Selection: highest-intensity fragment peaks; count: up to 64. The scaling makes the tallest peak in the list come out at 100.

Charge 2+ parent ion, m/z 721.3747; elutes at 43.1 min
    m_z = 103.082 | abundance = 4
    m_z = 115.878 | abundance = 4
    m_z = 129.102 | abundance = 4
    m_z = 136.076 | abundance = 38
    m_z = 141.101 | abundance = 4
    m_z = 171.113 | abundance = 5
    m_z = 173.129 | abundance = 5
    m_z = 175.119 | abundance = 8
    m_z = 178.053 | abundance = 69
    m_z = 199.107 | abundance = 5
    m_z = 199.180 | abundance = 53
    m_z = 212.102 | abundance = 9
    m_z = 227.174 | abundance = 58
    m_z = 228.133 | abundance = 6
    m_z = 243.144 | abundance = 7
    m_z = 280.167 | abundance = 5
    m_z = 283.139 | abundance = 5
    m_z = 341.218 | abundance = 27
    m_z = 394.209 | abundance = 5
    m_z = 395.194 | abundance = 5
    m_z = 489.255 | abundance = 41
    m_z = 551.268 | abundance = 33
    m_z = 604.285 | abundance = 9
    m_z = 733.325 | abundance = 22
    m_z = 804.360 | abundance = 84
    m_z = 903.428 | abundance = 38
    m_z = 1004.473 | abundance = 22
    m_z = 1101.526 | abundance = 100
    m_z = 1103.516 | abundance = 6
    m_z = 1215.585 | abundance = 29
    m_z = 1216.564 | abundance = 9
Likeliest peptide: LLNPTVAEDGWAR [0.99]
Formula: C64H100N18O20 | Mass error: -0.9 ppm | Matched intensity: 76% | Bond coverage: 9 of 12 | Source protein: Glutamate dehydrogenase (RAM_35035, A0A9R0UC81) | Position in protein: 93-105
What each peak is:
171.113,internal VA
175.119,y1
199.107,internal PT
199.180,a2
212.102,internal NP
227.174,b2
228.133,internal LN
341.218,b3
489.255,y4
551.268,y10(2+)
604.285,y5
733.325,y6
804.360,y7
903.428,y8
1004.473,y9
1101.526,y10
1215.585,y11

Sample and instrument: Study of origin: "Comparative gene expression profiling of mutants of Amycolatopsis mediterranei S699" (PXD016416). The sample was taken from Amycolatopsis mediterranei S699. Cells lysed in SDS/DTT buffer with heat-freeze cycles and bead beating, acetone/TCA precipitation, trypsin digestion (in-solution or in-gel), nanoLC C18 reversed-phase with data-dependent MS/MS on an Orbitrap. Sample details: material: cells. enzyme=trypsin. The instrument used was Q Exactive.